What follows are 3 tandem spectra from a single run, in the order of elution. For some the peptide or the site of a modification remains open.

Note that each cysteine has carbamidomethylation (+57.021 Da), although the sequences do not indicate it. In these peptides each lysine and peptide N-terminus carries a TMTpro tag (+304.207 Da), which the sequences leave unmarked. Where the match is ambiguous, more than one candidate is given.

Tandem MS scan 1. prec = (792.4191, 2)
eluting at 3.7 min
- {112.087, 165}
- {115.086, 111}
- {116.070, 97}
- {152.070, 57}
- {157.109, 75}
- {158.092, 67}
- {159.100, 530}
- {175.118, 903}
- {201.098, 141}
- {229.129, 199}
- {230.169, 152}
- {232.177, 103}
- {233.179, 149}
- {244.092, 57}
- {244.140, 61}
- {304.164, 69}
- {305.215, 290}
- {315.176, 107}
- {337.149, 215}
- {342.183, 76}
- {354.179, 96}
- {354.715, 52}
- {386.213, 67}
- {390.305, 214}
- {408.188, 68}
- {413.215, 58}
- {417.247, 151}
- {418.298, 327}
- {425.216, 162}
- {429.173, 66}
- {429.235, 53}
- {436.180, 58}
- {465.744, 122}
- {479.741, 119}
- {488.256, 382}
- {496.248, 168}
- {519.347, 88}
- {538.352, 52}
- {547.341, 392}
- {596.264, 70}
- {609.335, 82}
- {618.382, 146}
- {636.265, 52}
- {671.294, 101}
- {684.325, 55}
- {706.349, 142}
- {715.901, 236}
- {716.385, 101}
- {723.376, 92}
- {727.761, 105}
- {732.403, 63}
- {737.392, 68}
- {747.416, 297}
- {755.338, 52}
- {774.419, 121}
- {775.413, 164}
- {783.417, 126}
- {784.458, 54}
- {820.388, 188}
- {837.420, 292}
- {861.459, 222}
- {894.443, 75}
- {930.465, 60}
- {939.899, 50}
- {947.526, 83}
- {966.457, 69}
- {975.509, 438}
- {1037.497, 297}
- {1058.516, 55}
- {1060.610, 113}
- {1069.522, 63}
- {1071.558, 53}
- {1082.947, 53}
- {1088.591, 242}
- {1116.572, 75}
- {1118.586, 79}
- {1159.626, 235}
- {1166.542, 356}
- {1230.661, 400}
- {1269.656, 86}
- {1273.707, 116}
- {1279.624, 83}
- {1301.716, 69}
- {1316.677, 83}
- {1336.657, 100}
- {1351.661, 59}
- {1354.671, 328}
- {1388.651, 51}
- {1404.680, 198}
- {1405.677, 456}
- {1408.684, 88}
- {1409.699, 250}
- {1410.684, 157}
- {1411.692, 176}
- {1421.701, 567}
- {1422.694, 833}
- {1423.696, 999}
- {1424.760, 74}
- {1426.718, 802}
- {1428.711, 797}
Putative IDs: no peptide assigned

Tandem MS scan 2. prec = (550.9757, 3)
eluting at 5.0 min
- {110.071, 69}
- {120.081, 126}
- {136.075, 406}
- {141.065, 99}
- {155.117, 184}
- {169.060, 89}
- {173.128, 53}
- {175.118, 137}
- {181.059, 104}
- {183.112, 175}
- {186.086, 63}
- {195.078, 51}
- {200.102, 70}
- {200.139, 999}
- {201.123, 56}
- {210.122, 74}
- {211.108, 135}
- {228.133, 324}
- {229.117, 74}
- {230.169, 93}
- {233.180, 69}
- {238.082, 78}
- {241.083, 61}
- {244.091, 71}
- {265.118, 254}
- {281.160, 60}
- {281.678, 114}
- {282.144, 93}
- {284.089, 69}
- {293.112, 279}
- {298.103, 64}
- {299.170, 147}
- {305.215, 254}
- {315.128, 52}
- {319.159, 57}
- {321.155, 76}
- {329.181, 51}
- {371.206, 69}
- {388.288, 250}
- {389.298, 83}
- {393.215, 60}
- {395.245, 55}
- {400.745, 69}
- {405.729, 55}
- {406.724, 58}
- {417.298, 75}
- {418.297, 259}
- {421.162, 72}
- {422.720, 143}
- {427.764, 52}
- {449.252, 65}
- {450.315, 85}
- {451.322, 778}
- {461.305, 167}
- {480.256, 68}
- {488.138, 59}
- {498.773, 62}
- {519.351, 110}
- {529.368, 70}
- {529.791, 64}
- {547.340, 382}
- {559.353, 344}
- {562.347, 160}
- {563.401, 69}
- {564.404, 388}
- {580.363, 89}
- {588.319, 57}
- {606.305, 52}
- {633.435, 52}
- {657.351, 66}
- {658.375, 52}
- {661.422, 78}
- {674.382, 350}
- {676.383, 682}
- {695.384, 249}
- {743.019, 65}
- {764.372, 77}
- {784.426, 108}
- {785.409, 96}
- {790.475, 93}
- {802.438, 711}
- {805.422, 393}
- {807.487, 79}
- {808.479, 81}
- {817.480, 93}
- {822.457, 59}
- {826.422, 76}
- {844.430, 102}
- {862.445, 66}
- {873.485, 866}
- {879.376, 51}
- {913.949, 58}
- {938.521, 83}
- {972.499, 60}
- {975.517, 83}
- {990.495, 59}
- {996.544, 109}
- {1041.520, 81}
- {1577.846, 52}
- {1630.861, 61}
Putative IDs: not identified

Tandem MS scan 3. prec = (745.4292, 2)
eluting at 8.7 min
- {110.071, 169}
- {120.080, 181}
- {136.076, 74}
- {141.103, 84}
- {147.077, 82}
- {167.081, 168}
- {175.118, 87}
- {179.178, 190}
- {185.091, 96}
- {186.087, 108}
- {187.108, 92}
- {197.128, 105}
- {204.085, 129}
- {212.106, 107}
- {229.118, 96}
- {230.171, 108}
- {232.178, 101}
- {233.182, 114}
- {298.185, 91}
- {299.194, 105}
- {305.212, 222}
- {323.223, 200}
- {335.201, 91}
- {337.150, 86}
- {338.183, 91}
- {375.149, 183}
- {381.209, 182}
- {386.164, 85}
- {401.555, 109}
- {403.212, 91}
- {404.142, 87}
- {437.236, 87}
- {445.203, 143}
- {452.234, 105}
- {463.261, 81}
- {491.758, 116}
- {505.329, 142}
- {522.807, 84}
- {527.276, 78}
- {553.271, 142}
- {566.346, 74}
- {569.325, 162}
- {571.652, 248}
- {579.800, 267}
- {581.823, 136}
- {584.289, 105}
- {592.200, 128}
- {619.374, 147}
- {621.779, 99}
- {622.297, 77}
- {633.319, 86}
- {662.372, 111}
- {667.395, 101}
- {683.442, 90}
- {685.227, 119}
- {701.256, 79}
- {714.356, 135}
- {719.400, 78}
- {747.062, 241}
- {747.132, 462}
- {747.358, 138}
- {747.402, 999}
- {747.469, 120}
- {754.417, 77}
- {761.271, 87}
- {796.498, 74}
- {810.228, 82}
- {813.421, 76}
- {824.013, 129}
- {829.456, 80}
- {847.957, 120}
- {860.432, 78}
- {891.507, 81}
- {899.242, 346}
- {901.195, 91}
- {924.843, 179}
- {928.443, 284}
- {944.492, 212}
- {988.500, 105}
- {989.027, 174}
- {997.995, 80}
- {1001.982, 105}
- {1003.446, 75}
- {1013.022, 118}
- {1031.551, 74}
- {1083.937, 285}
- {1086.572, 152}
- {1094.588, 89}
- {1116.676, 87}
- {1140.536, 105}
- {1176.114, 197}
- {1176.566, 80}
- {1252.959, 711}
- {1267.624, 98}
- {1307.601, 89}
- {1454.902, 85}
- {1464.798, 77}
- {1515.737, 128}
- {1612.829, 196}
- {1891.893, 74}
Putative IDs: no confident match

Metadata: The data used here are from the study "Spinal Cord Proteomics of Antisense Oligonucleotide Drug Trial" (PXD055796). Organism: Homo sapiens. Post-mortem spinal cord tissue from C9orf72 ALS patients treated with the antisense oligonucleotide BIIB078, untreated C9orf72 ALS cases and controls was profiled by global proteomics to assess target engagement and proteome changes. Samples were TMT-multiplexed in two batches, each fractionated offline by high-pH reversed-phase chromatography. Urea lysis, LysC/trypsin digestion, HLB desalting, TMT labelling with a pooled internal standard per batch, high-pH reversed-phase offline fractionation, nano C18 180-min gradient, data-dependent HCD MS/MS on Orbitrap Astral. The protease used was trypsin. Precursors were fragmented using HCD; instrument: Orbitrap Astral.